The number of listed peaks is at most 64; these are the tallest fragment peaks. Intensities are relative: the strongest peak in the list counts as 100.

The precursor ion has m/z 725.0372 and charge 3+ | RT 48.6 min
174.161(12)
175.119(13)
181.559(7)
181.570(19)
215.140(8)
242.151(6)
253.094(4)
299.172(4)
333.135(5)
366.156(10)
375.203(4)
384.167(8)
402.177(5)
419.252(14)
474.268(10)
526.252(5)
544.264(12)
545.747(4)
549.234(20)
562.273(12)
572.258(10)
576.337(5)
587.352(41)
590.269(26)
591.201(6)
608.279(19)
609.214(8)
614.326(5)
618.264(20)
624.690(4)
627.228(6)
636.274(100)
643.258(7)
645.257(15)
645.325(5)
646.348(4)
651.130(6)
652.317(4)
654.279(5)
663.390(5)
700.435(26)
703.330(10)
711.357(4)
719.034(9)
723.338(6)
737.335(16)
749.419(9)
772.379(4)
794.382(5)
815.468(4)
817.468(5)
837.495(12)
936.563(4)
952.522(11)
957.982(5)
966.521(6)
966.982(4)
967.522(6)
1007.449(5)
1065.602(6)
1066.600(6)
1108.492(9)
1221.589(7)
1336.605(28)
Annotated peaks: {"175.119": "y1+ +R", "474.268": "y3+ +K[Acetyl]E", "587.352": "y4+ +I", "700.435": "y5+ +I", "837.495": "y6+ +H", "419.252": "y6++", "952.522": "y7+ +D", "1065.602": "y8+ +L", "1007.449": "b8+", "1108.492": "b9+ +T", "1336.605": "b11+ +LD", "737.335": "b12++ +H", "545.747": "b9-H2O++", "215.140": "a2+", "719.034": "precursor-H2O+++", "1066.600": "y8+ M+1"}
Top hit: LEENRDSYTLDHIIK[Acetyl]ER
Reliability: confident
Modified residues: acetylation on K15; Elemental formula: C93H149N27O33; Cleavages seen: 8 of 16; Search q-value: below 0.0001; Protein match: Pescadillo homolog (NOP7, P53261); Location: 105-121; Protein's organism: Saccharomyces cerevisiae; Order not fixed by the main ion series: L1-Y8, K15-E16

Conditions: Species sampled: Saccharomyces cerevisiae. Sample details: material: cells; medium: medium lacking leucine and uracil. Digestion was done with trypsin. The instrument was Orbitrap Eclipse, and the fragmentation method was HCD.